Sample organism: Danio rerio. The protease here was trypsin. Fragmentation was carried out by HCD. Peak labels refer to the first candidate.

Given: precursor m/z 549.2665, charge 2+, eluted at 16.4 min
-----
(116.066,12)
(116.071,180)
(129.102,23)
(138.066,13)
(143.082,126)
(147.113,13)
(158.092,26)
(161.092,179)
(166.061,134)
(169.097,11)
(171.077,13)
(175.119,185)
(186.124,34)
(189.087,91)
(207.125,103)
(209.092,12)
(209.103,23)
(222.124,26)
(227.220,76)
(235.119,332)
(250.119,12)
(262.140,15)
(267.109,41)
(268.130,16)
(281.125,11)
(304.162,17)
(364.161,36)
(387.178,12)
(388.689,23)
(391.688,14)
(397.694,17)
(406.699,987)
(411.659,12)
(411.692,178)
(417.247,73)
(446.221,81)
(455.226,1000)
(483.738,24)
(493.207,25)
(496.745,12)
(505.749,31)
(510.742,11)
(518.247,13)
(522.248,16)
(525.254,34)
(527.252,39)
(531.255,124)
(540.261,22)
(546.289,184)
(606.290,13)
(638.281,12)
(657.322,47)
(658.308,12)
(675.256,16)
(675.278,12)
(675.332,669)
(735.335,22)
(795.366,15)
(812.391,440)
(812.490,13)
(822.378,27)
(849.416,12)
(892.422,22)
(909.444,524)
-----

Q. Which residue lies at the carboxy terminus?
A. R, arginine.

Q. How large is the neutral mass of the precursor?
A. M = (m/z − 1.00728) × 2 = 1096.518 Da.

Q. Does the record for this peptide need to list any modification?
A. Nope.

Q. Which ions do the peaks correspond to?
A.
mz,ion
158.09,y1-NH3+
161.09,a2+
171.08,b2-H2O+
175.12,y1+
189.09,b2+
207.13,PH-CO internal
235.12,PH internal
267.11,HE internal
268.13,b3-H2O+
304.16,y2+
364.16,PHE internal
406.70,y6++
417.25,y3+
446.22,y7-H2O++
455.23,y7++
493.21,PHEE internal
496.75,y8-H2O++
505.75,y8++
540.26,p-H2O++
546.29,y4+
606.29,PHEEL internal
657.32,y5-H2O+
658.31,y5-NH3+
675.33,y5+
735.34,PHEELE internal
795.37,y6-NH3+
812.39,y6+
892.42,y7-NH3+
909.44,y7+

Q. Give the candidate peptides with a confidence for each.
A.
* STPHEELER (very strong)

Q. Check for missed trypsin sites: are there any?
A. Missed sites: 0.

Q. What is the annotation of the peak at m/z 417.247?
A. The peak at m/z 417.247 is the ion y3+, which here means the last 3 residues (LER), charge 1+.

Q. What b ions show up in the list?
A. b2.